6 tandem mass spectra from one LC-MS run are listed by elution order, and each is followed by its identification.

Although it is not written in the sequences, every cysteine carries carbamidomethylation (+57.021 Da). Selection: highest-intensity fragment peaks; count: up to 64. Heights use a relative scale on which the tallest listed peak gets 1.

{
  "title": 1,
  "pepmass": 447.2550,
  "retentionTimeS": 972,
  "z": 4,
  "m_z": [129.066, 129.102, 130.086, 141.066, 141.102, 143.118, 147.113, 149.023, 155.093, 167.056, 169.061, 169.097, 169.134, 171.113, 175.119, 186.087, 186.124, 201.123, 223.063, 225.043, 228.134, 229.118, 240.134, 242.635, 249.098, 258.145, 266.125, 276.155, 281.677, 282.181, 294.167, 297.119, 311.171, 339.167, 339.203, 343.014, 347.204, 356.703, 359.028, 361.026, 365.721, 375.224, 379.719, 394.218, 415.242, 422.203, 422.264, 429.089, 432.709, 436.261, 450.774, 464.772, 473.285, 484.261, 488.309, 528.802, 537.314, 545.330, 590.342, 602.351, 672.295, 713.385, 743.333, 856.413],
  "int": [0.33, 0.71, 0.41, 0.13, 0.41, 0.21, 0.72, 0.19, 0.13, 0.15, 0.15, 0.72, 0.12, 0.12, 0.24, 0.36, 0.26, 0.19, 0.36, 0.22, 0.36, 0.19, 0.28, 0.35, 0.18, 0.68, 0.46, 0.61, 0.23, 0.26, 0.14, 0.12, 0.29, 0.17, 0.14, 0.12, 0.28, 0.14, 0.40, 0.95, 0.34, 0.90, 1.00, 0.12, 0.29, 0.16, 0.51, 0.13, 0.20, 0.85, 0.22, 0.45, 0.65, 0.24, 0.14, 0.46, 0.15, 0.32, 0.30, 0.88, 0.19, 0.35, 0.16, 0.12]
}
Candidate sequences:
1. HQKPVPALGQQGGIVEK | 99%
Formula: C79H132N24O23; Bond coverage: 13 of 16; Taxon: Aliivibrio salmonicida; Order not shown by the fragments: H1-Q2, P4-V5, P6-A7
Matched peaks: 147.113 is y1, 276.155 is y2, 375.224 is y3, 488.309 is y4, 545.330 is y5, 602.351 is y6, 266.125 is b2, 394.218 is b3, 590.342 is b5, 379.719 is b7++, 436.261 is b8++, 464.772 is b9++, 528.802 is b10++, 129.102 is y1-H2O, 130.086 is y1-NH3, 258.145 is y2-H2O, 713.385 is y7-NH3, 356.703 is y7-H2O++, 249.098 is b2-NH3, 141.102 is int(PA-CO), 143.118 is int(LG-CO), 169.097 is int(PA), 171.113 is int(LG), 186.087 is int(GQ), 201.123 is int(VE-CO), 228.134 is int(GGI), 229.118 is int(VE), 282.181 is int(PAL), 339.203 is int(PALG)

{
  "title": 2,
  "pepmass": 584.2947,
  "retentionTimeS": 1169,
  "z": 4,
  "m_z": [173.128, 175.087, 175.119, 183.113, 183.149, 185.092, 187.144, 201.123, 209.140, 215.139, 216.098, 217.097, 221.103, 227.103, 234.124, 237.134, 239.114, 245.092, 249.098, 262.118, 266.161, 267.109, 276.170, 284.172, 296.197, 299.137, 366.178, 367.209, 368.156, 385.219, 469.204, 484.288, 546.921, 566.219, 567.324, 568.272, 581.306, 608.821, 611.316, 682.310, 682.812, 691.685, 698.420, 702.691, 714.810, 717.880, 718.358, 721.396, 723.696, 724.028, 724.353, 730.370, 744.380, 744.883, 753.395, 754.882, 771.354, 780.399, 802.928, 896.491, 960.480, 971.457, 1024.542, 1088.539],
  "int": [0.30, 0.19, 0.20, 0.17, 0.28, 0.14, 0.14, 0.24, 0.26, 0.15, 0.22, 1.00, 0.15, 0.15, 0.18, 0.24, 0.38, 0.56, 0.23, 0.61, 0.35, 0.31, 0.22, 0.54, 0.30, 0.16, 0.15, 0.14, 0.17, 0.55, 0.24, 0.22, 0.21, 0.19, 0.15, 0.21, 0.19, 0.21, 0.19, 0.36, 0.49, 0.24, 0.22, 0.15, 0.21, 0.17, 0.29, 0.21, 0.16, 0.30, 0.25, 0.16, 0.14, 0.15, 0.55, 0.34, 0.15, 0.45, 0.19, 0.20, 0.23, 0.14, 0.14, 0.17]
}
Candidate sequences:
1. FNTTEHVAAFKQDM[Oxidation]ITVTHK | 99%
Formula: C103H160N28O32S; Bond coverage: 13 of 19; Taxon: Aliivibrio salmonicida; Order not shown by the fragments: F1-N2, T3-E5, D13-M14, I15-T16, H19-K20
Matched peaks: 284.172 is y2, 385.219 is y3, 484.288 is y4, 698.420 is y6, 960.480 is y8, 1088.539 is y9, 608.821 is y10++, 717.880 is y12++, 753.395 is y13++, 802.928 is y14++, 581.306 is y15+++, 691.685 is y18+++, 262.118 is b2, 971.457 is b9, 266.161 is y2-H2O, 367.209 is y3-H2O, 567.324 is y5-H2O, 1024.542 is y9-CH4SO, 721.396 is y13-CH4SO++, 744.380 is y13-H2O++, 744.883 is y13-NH3++, 245.092 is b2-NH3, 234.124 is a2, 366.178 is int(EHV), 368.156 is int(TEH), 469.204 is int(TTEH)

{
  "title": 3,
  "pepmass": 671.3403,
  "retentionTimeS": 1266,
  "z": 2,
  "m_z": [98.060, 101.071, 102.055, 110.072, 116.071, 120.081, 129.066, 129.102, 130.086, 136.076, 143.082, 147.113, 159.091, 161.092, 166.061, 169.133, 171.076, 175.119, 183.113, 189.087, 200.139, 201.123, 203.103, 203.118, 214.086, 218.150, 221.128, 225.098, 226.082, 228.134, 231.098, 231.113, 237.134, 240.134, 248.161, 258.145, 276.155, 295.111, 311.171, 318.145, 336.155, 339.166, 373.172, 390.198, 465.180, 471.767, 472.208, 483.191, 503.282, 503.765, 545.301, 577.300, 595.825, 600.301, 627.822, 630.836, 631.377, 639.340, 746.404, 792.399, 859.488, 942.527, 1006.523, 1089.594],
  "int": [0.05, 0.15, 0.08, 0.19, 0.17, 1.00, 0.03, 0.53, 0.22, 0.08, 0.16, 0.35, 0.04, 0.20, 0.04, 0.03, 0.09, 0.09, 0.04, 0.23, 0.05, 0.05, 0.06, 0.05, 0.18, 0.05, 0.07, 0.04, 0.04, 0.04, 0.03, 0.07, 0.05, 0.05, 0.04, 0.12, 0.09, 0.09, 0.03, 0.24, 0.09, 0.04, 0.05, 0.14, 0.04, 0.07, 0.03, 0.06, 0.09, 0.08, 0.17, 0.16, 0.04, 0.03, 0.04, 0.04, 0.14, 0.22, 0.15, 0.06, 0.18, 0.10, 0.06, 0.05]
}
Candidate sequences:
1. STFM[Oxidation]LDKLNEK | 99%
Formula: C58H96N14O20S; Bond coverage: 10 of 10; Taxon: Aliivibrio salmonicida; Order not shown by the fragments: none
Matched peaks: 147.113 is y1, 276.155 is y2, 390.198 is y3, 503.282 is y4, 631.377 is y5, 746.404 is y6, 859.488 is y7, 1006.523 is y8, 503.765 is y8++, 577.300 is y9++, 627.822 is y10++, 189.087 is b2, 336.155 is b3, 483.191 is b4, 129.102 is y1-H2O, 130.086 is y1-NH3, 258.145 is y2-H2O, 373.172 is y3-NH3, 942.527 is y8-CH4SO, 471.767 is y8-CH4SO++, 1089.594 is y9-CH4SO, 545.301 is y9-CH4SO++, 595.825 is y10-CH4SO++, 171.076 is b2-H2O, 318.145 is b3-H2O, 465.180 is b4-H2O, 161.092 is a2, 639.340 is prec-CH4SO++, 200.139 is int(LN-CO), 228.134 is int(LN), 295.111 is int(FM[Oxidation]), 102.055 is immonium E, 120.081 is immonium F

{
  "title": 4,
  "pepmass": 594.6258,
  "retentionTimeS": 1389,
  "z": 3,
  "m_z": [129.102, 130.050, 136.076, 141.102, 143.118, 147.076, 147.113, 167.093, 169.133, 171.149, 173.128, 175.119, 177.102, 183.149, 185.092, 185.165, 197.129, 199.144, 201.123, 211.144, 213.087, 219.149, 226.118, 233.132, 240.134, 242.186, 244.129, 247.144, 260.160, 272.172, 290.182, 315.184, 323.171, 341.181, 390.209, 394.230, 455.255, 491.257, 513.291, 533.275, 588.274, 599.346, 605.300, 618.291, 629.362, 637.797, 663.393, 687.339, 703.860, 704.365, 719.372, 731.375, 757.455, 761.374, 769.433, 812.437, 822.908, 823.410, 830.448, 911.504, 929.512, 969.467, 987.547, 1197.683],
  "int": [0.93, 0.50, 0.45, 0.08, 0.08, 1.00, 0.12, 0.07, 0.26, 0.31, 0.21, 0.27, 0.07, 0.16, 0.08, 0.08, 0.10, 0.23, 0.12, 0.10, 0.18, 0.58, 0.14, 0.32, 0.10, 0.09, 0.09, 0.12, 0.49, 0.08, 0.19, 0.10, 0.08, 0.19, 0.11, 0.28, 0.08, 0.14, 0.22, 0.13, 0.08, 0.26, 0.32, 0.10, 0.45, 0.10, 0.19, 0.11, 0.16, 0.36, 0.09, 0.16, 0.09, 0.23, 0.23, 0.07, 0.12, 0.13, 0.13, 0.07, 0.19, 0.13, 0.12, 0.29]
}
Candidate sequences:
1. M[Oxidation]IDNNIYDQASGLRR | 90%
Formula: C73H120N24O26S; Bond coverage: 5 of 14; Taxon: Aliivibrio salmonicida; Order not shown by the fragments: M1-I2, N4-I6, Y7-D8, Q9-R14
Matched peaks: 175.119 is y1, 394.230 is y7++, 533.275 is y9++, 703.860 is y12++, 761.374 is y13++, 197.129 is b2-CH4SO, 233.132 is a2, 136.076 is immonium Y

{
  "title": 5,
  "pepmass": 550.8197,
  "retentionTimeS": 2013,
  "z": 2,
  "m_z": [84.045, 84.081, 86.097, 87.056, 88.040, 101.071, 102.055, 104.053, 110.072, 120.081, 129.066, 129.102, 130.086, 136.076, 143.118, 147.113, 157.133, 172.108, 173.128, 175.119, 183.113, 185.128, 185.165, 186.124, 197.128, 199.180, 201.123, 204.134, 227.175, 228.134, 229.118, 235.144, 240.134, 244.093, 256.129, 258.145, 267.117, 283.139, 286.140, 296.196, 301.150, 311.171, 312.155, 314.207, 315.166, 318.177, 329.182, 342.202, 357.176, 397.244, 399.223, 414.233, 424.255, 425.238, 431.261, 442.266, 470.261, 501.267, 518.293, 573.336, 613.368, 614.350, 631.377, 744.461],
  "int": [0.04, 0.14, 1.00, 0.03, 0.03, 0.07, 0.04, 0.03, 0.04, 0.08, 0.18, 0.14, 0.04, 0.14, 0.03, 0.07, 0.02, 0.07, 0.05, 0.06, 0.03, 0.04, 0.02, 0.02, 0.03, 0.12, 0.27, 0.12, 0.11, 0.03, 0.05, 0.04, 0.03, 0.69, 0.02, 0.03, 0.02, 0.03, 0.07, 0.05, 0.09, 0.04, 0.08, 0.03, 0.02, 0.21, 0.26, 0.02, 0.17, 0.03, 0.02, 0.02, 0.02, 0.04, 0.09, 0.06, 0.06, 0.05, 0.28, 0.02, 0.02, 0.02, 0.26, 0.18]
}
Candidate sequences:
1. AGDILISLNGK | 99%
Formula: C48H85N13O16; Bond coverage: 9 of 10; Taxon: Aliivibrio salmonicida; Order not shown by the fragments: A1-G2
Matched peaks: 147.113 is y1, 204.134 is y2, 318.177 is y3, 431.261 is y4, 518.293 is y5, 631.377 is y6, 744.461 is y7, 129.066 is b2, 244.093 is b3, 357.176 is b4, 470.261 is b5, 129.102 is y1-H2O, 130.086 is y1-NH3, 186.124 is y2-H2O, 301.150 is y3-NH3, 414.233 is y4-NH3, 501.267 is y5-NH3, 613.368 is y6-H2O, 614.350 is y6-NH3, 101.071 is a2, 329.182 is a4, 442.266 is a5, 173.128 is int(IS-CO), 183.113 is int(IS-H2O), 199.180 is int(IL-CO), 201.123 is int(IS), 227.175 is int(IL), 228.134 is int(LN), 229.118 is int(DI), 286.140 is int(GDI), 296.196 is int(LIS-H2O), 314.207 is int(LIS), 315.166 is int(SLN), 342.202 is int(DIL), 399.223 is int(GDIL), 84.081 is immonium K-NH3, 86.097 is immonium L/I, 87.056 is immonium N, 88.040 is immonium D

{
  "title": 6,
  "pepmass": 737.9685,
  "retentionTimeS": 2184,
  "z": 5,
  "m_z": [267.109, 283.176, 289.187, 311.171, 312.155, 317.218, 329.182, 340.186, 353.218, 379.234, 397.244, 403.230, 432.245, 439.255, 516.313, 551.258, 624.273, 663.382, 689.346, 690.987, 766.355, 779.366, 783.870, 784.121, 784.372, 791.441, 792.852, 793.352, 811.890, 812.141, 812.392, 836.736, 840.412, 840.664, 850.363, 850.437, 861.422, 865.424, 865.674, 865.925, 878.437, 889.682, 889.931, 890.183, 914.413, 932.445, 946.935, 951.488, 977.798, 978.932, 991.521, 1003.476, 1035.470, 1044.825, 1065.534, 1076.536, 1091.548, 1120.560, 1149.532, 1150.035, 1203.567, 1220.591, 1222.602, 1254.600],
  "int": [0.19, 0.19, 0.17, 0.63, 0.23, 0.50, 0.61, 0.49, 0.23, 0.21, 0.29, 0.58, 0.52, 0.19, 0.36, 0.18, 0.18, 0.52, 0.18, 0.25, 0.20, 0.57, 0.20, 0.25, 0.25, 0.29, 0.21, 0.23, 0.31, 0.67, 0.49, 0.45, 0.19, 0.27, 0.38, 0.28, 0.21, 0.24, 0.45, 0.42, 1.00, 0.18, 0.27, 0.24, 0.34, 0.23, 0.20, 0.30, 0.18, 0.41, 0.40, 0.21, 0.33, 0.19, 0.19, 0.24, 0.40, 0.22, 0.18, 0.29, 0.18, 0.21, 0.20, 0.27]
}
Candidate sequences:
1. LNTLLAEHTGQPLEVIEKDTDRDNFM[Oxidation]AADDAVK | 90%
Formula: C157H253N43O57S; Bond coverage: 12 of 32; Taxon: Aliivibrio salmonicida; Order not shown by the fragments: L1-T3, L4-E7, H8-Q11, P12-L13, E14-V15, T20-M26, A27-D29, A31-K33
Matched peaks: 317.218 is y3, 432.245 is y4, 689.346 is y7, 792.852 is y14++, 850.363 is y15++, 914.413 is y16++, 978.932 is y17++, 1035.470 is y18++, 1149.532 is y20++, 1254.600 is y22++, 836.736 is y22+++, 977.798 is y26+++, 329.182 is b3, 946.935 is y17-CH4SO++, 1003.476 is y18-CH4SO++, 1222.602 is y22-CH4SO++, 311.171 is b3-H2O, 312.155 is b3-NH3, 340.186 is int(PLE), 439.255 is int(PLEV), 793.352 is y14++ M+1, 1150.035 is y20++ M+1
Probable second peptide in the scan: LGEHNIDVLEGNEQFINAAK (3+, m/z 737.71): 289.187 is y3, 403.230 is y4, 516.313 is y5, 551.258 is b5, 663.382 is y6, 779.366 is b7, 791.441 is y7, 878.437 is b8, 991.521 is b9, 1091.548 is y10, 1120.560 is b10, 1220.591 is y11

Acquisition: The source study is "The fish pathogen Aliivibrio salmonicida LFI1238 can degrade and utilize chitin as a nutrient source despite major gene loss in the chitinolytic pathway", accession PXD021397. Sample species: Aliivibrio salmonicida LFI1238. The study tests whether the fish pathogen Aliivibrio salmonicida LFI1238 can degrade and use chitin despite gene decay in its chitinolytic pathway. Proteomics was done on cultures grown on beta-chitin as the sole carbon source, split into supernatant, cell pellet and substrate-bound fractions, to detect the chitinase and lytic polysaccharide monooxygenases. Recorded for this sample: strain: LFI1238; medium: minimal medium with 1% beta-chitin as sole carbon source; time: mid-exponential phase. Proteins were subjected to digestion with trypsin. Recorded with HCD fragmentation (instrument: Q Exactive).